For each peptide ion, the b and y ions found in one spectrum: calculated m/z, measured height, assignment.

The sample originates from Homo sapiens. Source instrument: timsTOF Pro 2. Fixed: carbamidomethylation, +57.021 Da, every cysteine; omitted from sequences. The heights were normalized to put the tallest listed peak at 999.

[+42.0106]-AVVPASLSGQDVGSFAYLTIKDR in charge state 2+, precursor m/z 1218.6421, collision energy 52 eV
312.192 757 = b3
409.245 303 = b4
480.282 999 = b5
632.373 605 = y5
680.398 166 = b7
745.457 318 = y6
908.520 394 = y7
1213.658 484 = y10
1369.747 166 = y12

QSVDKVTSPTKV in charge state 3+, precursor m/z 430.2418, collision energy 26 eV
246.181 432 = y2
347.229 440 = y3
430.266 296 = y8^2
444.282 796 = y4
487.779 999 = y9^2
531.314 288 = y5
537.314 381 = y10^2
558.288 178 = b5
580.830 271 = y11^2
586.320 305 = b11^2
632.361 872 = y6
731.430 85 = y7
859.525 288 = y8
974.552 229 = y9

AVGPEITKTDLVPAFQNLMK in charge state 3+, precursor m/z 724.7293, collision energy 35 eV
474.752 638 = y8^2
506.769 569 = b10^2
633.339 500 = y5
780.407 999 = y6
948.497 444 = y8
1012.531 402 = b10
1224.683 389 = b12

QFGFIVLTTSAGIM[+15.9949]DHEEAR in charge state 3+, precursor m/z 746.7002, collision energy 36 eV
246.156 291 = y2
276.134 489 = b2
333.156 812 = b3
375.199 229 = y3
537.238 312 = y9^2
572.756 479 = y10^2
616.272 125 = y11^2
641.300 291 = y5
717.320 999 = y13^2
756.327 500 = y6
773.862 531 = y14^2
903.362 489 = y7
981.983 479 = y18^2
1055.517 406 = y19^2
1332.585 479 = y12

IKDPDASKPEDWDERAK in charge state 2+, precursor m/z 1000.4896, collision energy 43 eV
357.213 981 = b3
374.251 254 = y3
503.294 799 = y4
569.293 400 = b5
640.330 999 = b6
804.400 599 = y6
855.457 545 = b8
1145.522 509 = y9
1196.579 490 = b11
1273.617 381 = y10
1431.686 218 = y12

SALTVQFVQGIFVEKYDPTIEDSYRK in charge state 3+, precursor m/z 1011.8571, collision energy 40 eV
272.160 260 = b3
373.208 506 = b4
472.277 999 = b5
553.309 350 = y4
554.785 720 = y9^2
600.335 435 = b6
612.299 337 = y10^2
668.336 435 = y5
693.830 71 = y11^2
747.404 331 = b7
797.379 110 = y6
822.399 214 = y13^2
846.472 130 = b8
871.933 253 = y14^2
945.468 311 = y15^2
963.504 149 = b17^2
974.531 279 = b9
1002.010 240 = y16^2
1011.511 234 = y8
1030.520 162 = y17^2
1031.552 357 = b10
1094.550 260 = y18^2
1108.563 246 = y9
1119.096 221 = b20^2
1144.084 480 = y19^2
1144.636 65 = b11
1183.618 221 = b21^2
1217.618 539 = y20^2
1223.590 65 = y10
1241.131 318 = b22^2
1281.647 396 = y21^2
1331.182 350 = y22^2
1366.179 149 = b24^2
1381.705 487 = y23^2
1386.654 285 = y11
1390.773 221 = b13
1438.247 175 = y24^2
1643.791 311 = y13

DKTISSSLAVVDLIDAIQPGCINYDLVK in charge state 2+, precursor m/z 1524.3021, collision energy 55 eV
903.478 864 = b9
1178.587 594 = y10
1306.646 999 = y11
1442.810 594 = b14
1490.767 621 = y13

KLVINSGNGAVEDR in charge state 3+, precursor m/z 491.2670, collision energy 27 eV
259.632 999 = y4^2
290.146 419 = y2
341.255 279 = b3
419.188 687 = y3
454.339 419 = b4
518.257 924 = y4
589.294 634 = y5
646.315 881 = y6
712.435 279 = b7
760.358 398 = y7
817.380 333 = y8
826.478 129 = b8
883.500 677 = b9
904.412 226 = y9

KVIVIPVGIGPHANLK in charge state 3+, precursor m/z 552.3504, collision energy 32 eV
260.197 67 = y2
291.672 170 = y5^2
325.734 566 = b6^2
340.198 252 = y6^2
341.255 201 = b3
368.709 216 = y7^2
374.240 232 = y3
425.251 474 = y8^2
440.323 412 = b4
445.277 690 = y4
453.761 577 = y9^2
503.296 149 = y10^2
537.358 129 = b11^2
551.822 917 = y11^2
553.407 968 = b5
582.336 381 = y5
608.364 211 = y12^2
641.406 268 = b13^2
650.460 309 = b6
679.389 587 = y6
736.410 649 = y7
749.528 196 = b7
806.550 175 = b8
849.494 345 = y8
906.516 999 = y9
1005.584 391 = y10
1102.637 623 = y11
1215.721 118 = y12
1314.789 180 = y13